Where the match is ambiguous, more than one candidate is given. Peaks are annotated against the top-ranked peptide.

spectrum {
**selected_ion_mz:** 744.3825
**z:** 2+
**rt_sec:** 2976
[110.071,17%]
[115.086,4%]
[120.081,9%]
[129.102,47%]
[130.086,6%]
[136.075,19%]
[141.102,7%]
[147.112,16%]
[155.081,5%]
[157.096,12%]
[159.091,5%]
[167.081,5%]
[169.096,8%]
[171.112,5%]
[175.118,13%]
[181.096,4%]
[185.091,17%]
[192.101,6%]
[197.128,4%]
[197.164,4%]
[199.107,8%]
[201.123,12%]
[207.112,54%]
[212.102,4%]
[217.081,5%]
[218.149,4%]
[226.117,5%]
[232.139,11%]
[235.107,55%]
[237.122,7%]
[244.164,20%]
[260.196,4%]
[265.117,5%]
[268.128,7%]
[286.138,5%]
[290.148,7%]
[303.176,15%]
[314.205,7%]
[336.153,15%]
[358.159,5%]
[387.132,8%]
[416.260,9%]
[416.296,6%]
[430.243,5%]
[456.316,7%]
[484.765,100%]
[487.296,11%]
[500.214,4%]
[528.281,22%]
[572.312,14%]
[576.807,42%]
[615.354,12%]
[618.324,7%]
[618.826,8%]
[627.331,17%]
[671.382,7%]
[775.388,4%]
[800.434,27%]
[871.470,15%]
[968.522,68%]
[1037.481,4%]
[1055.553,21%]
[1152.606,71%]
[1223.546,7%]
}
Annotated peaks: {"y1 +R": 175.118, "y2 +G": 232.139, "y3 +A": 303.176, "y4 +I": 416.260, "y5 +A": 487.296, "y6 +Q": 615.354, "y8 +GQ": 800.434, "y9 +A": 871.470, "y10 +P": 968.522, "y10(2+)": 484.765, "y11 +S": 1055.553, "y11(2+)": 528.281, "y12 +P": 1152.606, "y12(2+)": 576.807, "y13(2+) +T": 627.331, "b2 +SF": 235.107, "b3 +T": 336.153, "y13-18(2+)": 618.324, "a2": 207.112, "int PA-28": 141.102, "int PS-28": 157.096, "int PS-18": 167.081, "int PA": 169.096, "int TP-28": 171.112, "int TP-18": 181.096, "int PS": 185.091, "int TP": 199.107, "int PAG": 226.117, "int TPS-18": 268.128, "int TPS": 286.138, "F immonium": 120.081, "y13-18(2+)+i": 618.826}
Call: SFTPSPAGQQAIAGR, confident, 99%
Modified residues: none; Formula: C64H102N20O21; Precursor mass error: -1.6 ppm; Backbone bonds with an ion: 12 of 14; Protein: Nuclear pore complex protein Nup153 (ptdss1b, A0A671U210); Neutral mass: 1486.750 Da

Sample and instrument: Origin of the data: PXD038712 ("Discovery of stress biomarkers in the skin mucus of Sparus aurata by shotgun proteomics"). Derived from Sparus aurata. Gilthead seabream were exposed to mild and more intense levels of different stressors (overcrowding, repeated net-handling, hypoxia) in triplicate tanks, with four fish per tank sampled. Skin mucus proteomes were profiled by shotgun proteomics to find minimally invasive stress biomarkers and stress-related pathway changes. Conditions of this sample: material: skin mucus; treatment: hypoxia. Protein digestion was performed with trypsin. Instrument used: Q Exactive.